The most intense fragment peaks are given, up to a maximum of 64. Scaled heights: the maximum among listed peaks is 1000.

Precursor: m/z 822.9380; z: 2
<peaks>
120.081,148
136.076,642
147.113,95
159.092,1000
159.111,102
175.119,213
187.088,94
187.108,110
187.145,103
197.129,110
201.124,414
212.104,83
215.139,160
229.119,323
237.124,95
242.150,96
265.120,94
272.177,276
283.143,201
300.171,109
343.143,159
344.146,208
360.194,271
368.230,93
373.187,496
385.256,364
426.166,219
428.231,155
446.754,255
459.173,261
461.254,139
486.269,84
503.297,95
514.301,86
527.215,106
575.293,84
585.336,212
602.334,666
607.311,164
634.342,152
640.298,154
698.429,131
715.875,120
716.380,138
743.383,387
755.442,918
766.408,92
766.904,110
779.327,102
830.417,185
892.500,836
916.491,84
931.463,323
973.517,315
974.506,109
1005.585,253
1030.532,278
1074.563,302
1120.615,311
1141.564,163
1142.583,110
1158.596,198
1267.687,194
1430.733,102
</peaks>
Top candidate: LTYFDIHGLAEPIR
Reliability: good, 90%
PTMs: none
Molecular formula: C77H117N19O21
Share of listed intensity explained: 50%
Cleavages seen: 10 of 13
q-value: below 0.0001
Measured neutral mass: 1643.861 Da
Order not shown by the fragments: L1-T2, G8-L9, P12-I13
Peak annotations:
<peaks>
120.081,148 <immonium F>
136.076,642 <immonium Y>
147.113,95 <unknown>
159.092,1000 <unknown>
159.111,102 <unknown>
175.119,213 <y1>
187.088,94 <unknown>
187.108,110 <unknown>
187.145,103 <a2>
197.129,110 <b2-H2O>
201.124,414 <internal DI-CO>
212.104,83 <unknown>
215.139,160 <b2>
229.119,323 <internal DI>
237.124,95 <internal TY-CO>
242.150,96 <internal GLA>
265.120,94 <internal TY>
272.177,276 <unknown>
283.143,201 <unknown>
300.171,109 <unknown>
343.143,159 <unknown>
344.146,208 <unknown>
360.194,271 <b3-H2O>
368.230,93 <y3-NH3>
373.187,496 <unknown>
385.256,364 <y3>
426.166,219 <internal YFD>
428.231,155 <unknown>
446.754,255 <y8^2>
459.173,261 <unknown>
461.254,139 <unknown>
486.269,84 <unknown>
503.297,95 <y9^2>
514.301,86 <y4>
527.215,106 <internal TYFD>
575.293,84 <unknown>
585.336,212 <y5>
602.334,666 <unknown>
607.311,164 <unknown>
634.342,152 <y11^2>
640.298,154 <b5>
698.429,131 <unknown>
715.875,120 <y12^2>
716.380,138 <y12^2 M+1>
743.383,387 <unknown>
755.442,918 <y7>
766.408,92 <unknown>
766.904,110 <unknown>
779.327,102 <unknown>
830.417,185 <unknown>
892.500,836 <y8>
916.491,84 <unknown>
931.463,323 <unknown>
973.517,315 <unknown>
974.506,109 <unknown>
1005.585,253 <y9>
1030.532,278 <unknown>
1074.563,302 <unknown>
1120.615,311 <y10>
1141.564,163 <unknown>
1142.583,110 <unknown>
1158.596,198 <unknown>
1267.687,194 <y11>
1430.733,102 <y12>
</peaks>
Probable co-eluting peptide: SVWIQVTSPANWQK, charge 2, m/z 822.43; its peaks: y1 147.113, b2 187.108, b3 373.187, y3 461.254, b4 486.269, y4 575.293, y6 743.383, y7 830.417, y8 931.463, y9 1030.532, y10 1158.596

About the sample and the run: Proteolysis was carried out with trypsin. Peptide fragmentation: HCD.